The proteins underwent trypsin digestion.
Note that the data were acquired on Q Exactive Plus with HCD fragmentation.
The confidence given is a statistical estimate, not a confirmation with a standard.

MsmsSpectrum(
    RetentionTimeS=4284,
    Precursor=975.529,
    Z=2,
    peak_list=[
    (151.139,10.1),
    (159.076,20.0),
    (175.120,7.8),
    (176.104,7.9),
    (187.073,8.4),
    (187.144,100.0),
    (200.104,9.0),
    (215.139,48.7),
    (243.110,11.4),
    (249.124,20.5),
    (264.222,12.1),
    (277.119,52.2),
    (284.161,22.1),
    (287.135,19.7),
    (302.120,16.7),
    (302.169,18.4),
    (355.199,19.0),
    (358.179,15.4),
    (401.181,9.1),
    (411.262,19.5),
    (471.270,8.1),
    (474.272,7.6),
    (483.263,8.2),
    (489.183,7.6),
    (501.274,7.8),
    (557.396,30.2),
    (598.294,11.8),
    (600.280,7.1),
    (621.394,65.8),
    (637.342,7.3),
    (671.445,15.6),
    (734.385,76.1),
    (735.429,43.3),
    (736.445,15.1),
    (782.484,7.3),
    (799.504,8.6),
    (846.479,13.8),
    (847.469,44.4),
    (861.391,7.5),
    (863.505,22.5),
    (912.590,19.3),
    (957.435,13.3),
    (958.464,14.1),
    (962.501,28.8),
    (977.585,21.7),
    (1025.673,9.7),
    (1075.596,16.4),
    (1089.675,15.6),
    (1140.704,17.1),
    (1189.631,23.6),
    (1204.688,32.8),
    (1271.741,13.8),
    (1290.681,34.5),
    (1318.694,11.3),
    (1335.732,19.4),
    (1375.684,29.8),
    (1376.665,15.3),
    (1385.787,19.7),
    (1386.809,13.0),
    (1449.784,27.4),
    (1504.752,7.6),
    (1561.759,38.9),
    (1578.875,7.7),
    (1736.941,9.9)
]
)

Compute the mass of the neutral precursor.
1949.043 Da, from (m/z − 1.00728) × 2.

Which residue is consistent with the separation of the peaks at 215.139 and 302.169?
Gap of 87.030 observed, consistent with residue mass 87.032 for serine (S).

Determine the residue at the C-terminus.
Lysine [K].

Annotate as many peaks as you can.
151.14: y1 | 159.08: int SA | 187.14: a2 | 200.10: int AQ | 215.14: b2 | 243.11: int QN | 264.22: y2 | 284.16: b3-H2O | 287.14: int SAQ | 302.17: b3 | 355.20: b4-H2O | 358.18: int PLM(ox) | 401.18: int SAQN | 411.26: y3 | 483.26: b5-H2O | 501.27: b5 | 557.40: y5-CH4SO | 598.29: b6-NH3 | 621.39: y5 | 671.45: y6-CH4SO | 735.43: y6 | 799.50: y7-CH4SO | 846.48: y7-NH3 | 861.39: b8 | 863.51: y7 | 912.59: y8-CH4SO | 957.44: b9-NH3 | 1025.67: y9-CH4SO | 1089.68: y9 | 1204.69: y10 | 1271.74: y11-CH4SO | 1318.69: y11-NH3 | 1335.73: y11 | 1385.79: y12-CH4SO | 1449.78: y12

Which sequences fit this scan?
TISAQNMDILQNPLM(ox)IK(+4) - 90%

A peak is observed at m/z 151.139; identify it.
The annotation at m/z 151.139 is y1, which stands for the last residue (K), charge 1+.

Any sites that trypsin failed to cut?
Count: 0.